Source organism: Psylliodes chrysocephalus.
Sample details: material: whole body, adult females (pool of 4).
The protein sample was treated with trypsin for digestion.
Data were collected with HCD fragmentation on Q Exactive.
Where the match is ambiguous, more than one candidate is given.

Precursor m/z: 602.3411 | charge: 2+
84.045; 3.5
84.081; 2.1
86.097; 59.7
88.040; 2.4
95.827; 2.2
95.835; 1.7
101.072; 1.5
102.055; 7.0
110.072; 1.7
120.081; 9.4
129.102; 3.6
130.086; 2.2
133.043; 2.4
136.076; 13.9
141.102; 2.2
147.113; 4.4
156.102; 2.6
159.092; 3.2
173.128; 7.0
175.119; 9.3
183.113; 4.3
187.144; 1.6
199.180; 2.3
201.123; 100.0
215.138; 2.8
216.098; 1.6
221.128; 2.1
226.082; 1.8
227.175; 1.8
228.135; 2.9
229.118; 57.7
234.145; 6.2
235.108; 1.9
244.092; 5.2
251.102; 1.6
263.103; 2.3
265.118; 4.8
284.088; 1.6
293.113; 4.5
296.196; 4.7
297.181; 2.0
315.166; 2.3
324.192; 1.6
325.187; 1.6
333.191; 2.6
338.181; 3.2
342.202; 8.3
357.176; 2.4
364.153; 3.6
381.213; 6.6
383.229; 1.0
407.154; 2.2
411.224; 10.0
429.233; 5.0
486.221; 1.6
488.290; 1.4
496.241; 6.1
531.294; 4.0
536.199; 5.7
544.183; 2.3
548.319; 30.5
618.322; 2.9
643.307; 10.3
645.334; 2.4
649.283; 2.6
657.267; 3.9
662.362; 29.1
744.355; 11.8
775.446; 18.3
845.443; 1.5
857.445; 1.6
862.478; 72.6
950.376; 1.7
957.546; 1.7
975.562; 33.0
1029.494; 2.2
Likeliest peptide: DIISLNPLYR
Reliability: near certain, 99%
Precursor error: +1.4 ppm
Bonds covered: 7 of 9
Taxon: Psylliodes chrysocephalus
Residues the ladder does not order: D1-I2, P7-L8
Peak identities:
m/z 175.12: y1
m/z 338.18: y2
m/z 548.32: y4
m/z 662.36: y5
m/z 775.45: y6
m/z 862.48: y7
m/z 975.56: y8
m/z 488.29: y8++
m/z 229.12: b2
m/z 342.20: b3
m/z 429.23: b4
m/z 531.29: y4-NH3
m/z 645.33: y5-NH3
m/z 957.55: y8-H2O
m/z 324.19: b3-H2O
m/z 411.22: b4-H2O
m/z 88.04: a1
m/z 201.12: a2
m/z 199.18: int II-CO
m/z 227.18: int II
m/z 228.14: int LN
m/z 315.17: int SLN
m/z 325.19: int LNP
m/z 86.10: immonium L/I
m/z 136.08: immonium Y
Further peaks fit a co-eluting peptide: YENELEGDLTFDFSK, charge 3, m/z 602.94; its peaks: y1 147.11, y2 234.15, b2 293.11, y3 381.21, b3 407.15, y4 496.24, b4 536.20, y5 643.31, b5 649.28, y6 744.36, y7 857.45, b8 950.38, y9 1029.49